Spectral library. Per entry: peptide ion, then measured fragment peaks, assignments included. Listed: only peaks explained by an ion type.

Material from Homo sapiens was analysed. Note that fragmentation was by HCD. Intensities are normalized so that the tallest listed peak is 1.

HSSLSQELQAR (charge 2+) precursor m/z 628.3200
(110.071 1.000) (immonium H), (175.118 0.266) (y_1), (207.087 0.111) (b_2-18), (225.097 0.804) (b_2), (229.129 0.106) (y_2-17), (242.149 0.132) (int LQ), (246.155 0.141) (y_2), (374.212 0.187) (y_3)
(487.295 0.639) (y_4), (616.340 0.170) (y_5), (744.394 0.210) (y_6), (831.426 0.947) (y_7), (944.515 0.296) (y_8), (1031.544 0.892) (y_9), (1118.573 0.664) (y_10)
Posterior probability: 99%

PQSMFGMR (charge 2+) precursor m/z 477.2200
(120.081 0.195) (immonium F), (158.092 0.035) (y_1-17), (175.119 0.193) (y_1), (198.124 0.129) (a_2), (216.097 0.020) (int QS), (226.118 0.251) (b_2), (289.133 0.021) (y_2-17), (306.158 0.023) (y_2)
(313.151 0.065) (b_3), (346.155 0.038) (y_3-17), (363.180 0.095) (y_3), (419.688 0.064) (y_7-18^2+), (468.213 0.046) (precursor-18^2+), (468.704 0.124) (precursor-17^2+), (493.222 0.052) (y_4-17), (510.249 0.160) (y_4)
(641.286 0.136) (y_5), (710.312 0.028) (y_6-18), (728.321 1.000) (y_6), (838.369 0.073) (y_7-18), (839.352 0.244) (y_7-17), (856.379 0.418) (y_7)
Posterior probability: 99%

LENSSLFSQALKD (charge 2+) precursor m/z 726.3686
(120.080 0.160) (immonium F), (174.087 0.031) (int NS-28), (202.081 0.211) (int NS), (215.137 1.000) (a_2), (216.096 0.087) (int SQ), (225.122 0.041) (b_2-18), (226.082 0.044) (int EN-18), (242.185 0.167) (int LK)
(243.132 0.521) (b_2), (244.091 0.065) (int EN), (245.112 0.069) (y_2-17), (262.138 0.554) (y_2), (287.133 0.237) (int SQA), (357.173 0.084) (b_3), (375.222 0.093) (y_3), (400.215 0.074) (int SQAL)
(434.200 0.077) (int FSQA), (446.259 0.199) (y_4), (513.229 0.066) (b_5-18), (574.311 0.066) (y_5), (661.346 0.300) (y_6), (808.411 0.400) (y_7), (921.498 0.178) (y_8), (1008.529 0.233) (y_9)
(1095.559 0.088) (y_10), (1209.601 0.174) (y_11), (1210.602 0.255) (y_11 iso1)
Posterior probability: 99%